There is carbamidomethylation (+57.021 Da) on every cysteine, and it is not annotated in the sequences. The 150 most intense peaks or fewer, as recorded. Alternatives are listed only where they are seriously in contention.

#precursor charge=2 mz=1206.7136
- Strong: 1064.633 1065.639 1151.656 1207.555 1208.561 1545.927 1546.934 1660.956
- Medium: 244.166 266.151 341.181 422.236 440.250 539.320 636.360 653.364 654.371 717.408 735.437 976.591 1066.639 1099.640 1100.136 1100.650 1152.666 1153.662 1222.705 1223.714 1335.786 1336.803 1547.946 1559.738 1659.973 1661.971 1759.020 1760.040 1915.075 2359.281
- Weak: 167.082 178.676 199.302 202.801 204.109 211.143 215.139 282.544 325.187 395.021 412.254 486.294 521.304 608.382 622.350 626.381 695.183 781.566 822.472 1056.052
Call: TIPSVGVVNPILASPPTLGLLEPK
Confidence in the match: 90%
Molecular formula: C112H190N26O32
Precursor mass error: +3.6 ppm
Explained intensity: 58%
Backbone bonds with an ion: 10 of 23
Precursor neutral mass: 2411.413 Da
Stretches of unproven order: T1-I2, P3-V7, P10-I11, P15-L20, L21-E22, P23-K24
Annotation: 211.143 internal-IP, 215.139 b2, 244.166 y2, 325.187 internal-NPI, 341.181 internal-PSVG, 440.250 internal-PSVGV, 486.294 y4, 539.320 internal-PSVGVV, 735.437 b8-H2O, 1064.633 y10, 1065.639 y10 isotope, 1066.639 y10 2nd isotope, 1099.640 y22++, 1100.136 y22++ isotope, 1151.656 y11, 1152.666 y11 isotope, 1153.662 y11 2nd isotope, 1222.705 y12, 1223.714 y12 isotope, 1335.786 y13, 1545.927 y15, 1546.934 y15 isotope, 1547.946 y15 2nd isotope, 1659.973 y16, 1759.020 y17

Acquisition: Taxonomy: Homo sapiens. Experimental condition: material: peripheral blood mononuclear cell nuclear extract; treatment: none (nuclear proteome); extract: nuclear extract, FASP digest; method: label-free, SAX fractionation; fraction: SAX pH 5. MS/MS fragmentation: HCD.